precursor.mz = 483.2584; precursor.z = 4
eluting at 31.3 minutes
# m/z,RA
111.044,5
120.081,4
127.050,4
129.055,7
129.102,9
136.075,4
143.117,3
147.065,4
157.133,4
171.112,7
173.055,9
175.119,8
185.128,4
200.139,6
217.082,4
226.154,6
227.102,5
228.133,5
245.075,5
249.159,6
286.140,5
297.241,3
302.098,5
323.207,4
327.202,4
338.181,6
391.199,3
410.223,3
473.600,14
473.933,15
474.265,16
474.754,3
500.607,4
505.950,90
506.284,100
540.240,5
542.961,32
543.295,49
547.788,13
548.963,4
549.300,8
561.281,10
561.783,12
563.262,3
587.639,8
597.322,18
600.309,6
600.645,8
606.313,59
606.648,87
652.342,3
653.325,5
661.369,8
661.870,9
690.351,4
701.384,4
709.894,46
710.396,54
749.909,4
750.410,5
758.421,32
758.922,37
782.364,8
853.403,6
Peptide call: IGDEPPKVFQASTQTRR
Probability correct: 0.99
Mods: none | Molecular formula: C83H136N26O27 | Protein: Myeloid leukemia factor 1 (MLF1, P58340) | Protein positions: 116-132 | Precursor neutral mass: 1929.004 Da | Order not fixed by the main ion series: P6-K7, F9-Q10, A11-S12, T13-R16
Ions assigned:
120.081	imm. F
143.117	a2+
171.112	b2+
175.119	y1+
286.140	b3+
302.098	int GDE
323.207	int PPK
410.223	y7++
473.600	y12+++
473.933	y12+++ iso1
474.265	y12+++ iso2
505.950	y13+++
506.284	y13+++ iso1
543.295	y4-NH3+
547.788	y9++
548.963	y14+++
549.300	y14+++ iso1
597.322	y10++
606.313	y16+++
606.648	y16+++ iso1
661.369	y5+
701.384	y12-NH3++
709.894	y12++
710.396	y12++ iso1
749.909	y13-NH3++
750.410	y13-NH3++ iso1
758.421	y13++
758.922	y13++ iso1

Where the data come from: The material is from Homo sapiens. The enzyme used for digestion was trypsin. These are HCD spectra.